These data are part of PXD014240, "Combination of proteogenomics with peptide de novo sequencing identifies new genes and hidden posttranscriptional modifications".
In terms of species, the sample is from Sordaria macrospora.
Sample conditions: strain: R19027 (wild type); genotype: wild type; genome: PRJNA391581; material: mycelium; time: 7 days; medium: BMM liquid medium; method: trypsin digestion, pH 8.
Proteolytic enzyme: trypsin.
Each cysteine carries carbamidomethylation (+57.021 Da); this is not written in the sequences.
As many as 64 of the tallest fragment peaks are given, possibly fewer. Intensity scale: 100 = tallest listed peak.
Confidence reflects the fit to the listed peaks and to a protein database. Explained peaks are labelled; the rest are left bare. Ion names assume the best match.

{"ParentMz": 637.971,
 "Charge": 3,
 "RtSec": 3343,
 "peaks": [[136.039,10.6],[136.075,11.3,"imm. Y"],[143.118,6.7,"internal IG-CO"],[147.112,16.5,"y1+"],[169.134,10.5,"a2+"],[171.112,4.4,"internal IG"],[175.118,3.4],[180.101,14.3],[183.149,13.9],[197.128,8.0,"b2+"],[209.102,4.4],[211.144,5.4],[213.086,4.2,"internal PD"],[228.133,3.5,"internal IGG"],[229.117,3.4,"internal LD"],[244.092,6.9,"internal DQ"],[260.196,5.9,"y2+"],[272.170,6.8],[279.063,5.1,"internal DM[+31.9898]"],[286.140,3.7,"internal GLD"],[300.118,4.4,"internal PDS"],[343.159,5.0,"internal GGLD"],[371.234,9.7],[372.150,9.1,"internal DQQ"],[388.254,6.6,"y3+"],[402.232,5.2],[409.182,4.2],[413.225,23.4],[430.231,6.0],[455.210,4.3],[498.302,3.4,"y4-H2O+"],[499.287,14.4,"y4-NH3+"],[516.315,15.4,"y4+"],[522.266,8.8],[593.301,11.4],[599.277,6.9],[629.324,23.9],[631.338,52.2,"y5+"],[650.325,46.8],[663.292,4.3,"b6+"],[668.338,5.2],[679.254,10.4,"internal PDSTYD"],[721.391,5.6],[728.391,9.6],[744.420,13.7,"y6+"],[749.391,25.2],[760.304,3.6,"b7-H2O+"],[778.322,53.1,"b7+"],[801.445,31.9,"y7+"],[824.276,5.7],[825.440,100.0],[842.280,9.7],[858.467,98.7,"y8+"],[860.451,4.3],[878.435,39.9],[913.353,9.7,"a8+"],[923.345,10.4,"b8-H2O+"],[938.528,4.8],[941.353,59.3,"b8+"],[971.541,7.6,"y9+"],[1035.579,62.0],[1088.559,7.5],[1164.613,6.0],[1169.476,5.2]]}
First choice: VPDSTYDM[+31.9898]IGGLDQQIK - 90%
Modified residues: dioxidation on M8; Calculated mass: 1910.8932 Da; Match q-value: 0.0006